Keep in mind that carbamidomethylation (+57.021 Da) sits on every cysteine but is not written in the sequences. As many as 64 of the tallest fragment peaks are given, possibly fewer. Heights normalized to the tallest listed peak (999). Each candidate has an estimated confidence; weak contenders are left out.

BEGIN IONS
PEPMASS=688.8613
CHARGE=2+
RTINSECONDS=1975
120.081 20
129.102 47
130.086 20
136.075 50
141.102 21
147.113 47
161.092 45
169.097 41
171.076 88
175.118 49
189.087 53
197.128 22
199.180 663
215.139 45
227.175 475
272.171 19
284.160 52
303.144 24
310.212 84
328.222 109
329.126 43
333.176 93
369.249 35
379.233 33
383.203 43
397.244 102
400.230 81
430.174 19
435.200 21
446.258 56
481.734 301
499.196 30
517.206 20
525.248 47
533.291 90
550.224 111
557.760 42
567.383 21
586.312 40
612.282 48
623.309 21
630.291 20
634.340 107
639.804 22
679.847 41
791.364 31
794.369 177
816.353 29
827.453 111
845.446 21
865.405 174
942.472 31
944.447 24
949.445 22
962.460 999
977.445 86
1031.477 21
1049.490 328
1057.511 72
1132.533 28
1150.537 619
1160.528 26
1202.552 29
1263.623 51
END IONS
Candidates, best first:
* ILTSPACTSIGEK (prob. 0.99)
Mods: only the fixed ones
Formula: C58H101N15O21S
Theoretical neutral mass: 1375.7017 Da
Precursor error: +4.6 ppm
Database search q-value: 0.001
Taxon: Sordaria macrospora
Precursor neutral mass: 1375.708 Da
Order taken from the database: G11-E12
Matched peaks: y_1-18 129.102, y_1-17 130.086, internal PA-28 141.102, y_1 147.113, internal TS-28 161.092, internal PA 169.097, internal TS-18 171.076, internal TS 189.087, internal LT-18 197.128, a_2 199.180, internal LT 215.139, b_2 227.175, b_3-18 310.212, b_3 328.222, internal PAC 329.126, y_3 333.176, b_4-18 397.244, internal PACT 430.174, y_4 446.258, y_9^2 481.734, internal PACTS 517.206, y_10^2 525.248, y_5 533.291, y_12-18^2 623.309, internal PACTSI 630.291, y_6 634.340, precursor-18^2 679.847, y_7 794.369, y_8 865.405, y_9-18 944.447, y_9 962.460, y_10-18 1031.477, y_10 1049.490, y_11-18 1132.533, y_11 1150.537, y_12 1263.623

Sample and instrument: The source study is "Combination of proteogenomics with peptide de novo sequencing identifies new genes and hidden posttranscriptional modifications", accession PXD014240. Species of origin: Sordaria macrospora. Recorded for this sample: strain: R19027 (wild type); genotype: wild type; genome: PRJNA391581; material: mycelium; time: 7 days; medium: BMM liquid medium; method: trypsin digestion, pH 8. Digestion of the proteins employed trypsin.